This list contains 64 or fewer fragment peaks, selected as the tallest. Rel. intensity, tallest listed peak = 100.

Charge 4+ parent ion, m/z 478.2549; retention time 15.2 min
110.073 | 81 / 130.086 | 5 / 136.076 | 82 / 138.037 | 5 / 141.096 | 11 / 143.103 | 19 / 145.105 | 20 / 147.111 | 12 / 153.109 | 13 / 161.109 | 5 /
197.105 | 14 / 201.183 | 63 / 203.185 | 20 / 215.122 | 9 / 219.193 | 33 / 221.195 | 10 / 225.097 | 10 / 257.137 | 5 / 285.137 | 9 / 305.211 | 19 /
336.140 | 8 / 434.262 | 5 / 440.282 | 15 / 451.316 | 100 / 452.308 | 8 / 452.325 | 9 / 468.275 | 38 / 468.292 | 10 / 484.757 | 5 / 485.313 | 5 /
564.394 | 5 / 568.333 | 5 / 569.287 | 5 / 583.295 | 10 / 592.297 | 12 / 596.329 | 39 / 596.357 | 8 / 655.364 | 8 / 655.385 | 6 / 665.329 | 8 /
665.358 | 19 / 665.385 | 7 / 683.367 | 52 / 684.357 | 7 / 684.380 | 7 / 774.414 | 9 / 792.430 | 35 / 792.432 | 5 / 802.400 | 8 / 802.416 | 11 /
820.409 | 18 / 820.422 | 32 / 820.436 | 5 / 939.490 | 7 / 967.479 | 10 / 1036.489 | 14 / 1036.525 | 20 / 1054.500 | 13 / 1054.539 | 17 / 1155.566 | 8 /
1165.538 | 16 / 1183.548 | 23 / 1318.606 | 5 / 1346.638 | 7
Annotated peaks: 451.316 is y1, 136.076 is Imm-Y, 110.073 is Imm-H, 683.367 is b3, 596.329 is b2, 468.275 is b1, 792.430 is a4, 820.422 is b4, 1183.548 is b7, 1036.525 is b6-H2O, 665.358 is b3-H2O, 305.211 is whole tag, 1054.539 is b6, 1165.538 is b7-H2O, 440.282 is a1, 592.297 is b7(2+), 802.416 is b4-H2O, 967.479 is b5, 225.097 is int. SH, 655.364 is a3, 1155.566 is a7, 939.490 is a5, 1346.638 is b8, 564.394 is y2, 568.333 is a2
Leading candidate: (itraq8)-YQSHFSEYIK(itraq8) (prob. 99%)
Mods: an iTRAQ 8-plex tag on the N-terminus and an iTRAQ 8-plex tag on K10 | Molecular formula: C75[13C]14H132N20[15N]2O24 | Monoisotopic mass: 1909.0195 Da | Error: -15.2 ppm

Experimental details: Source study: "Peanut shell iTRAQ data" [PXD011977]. The biological source of the sample is Arachis hypogaea. Sample conditions: run type: fraction series; material: shell; extract: high-pH reversed-phase peptide fraction; itraq channels: mixed treatment conditions. The protein sample was treated with trypsin for digestion. Acquired on TripleTOF 5600.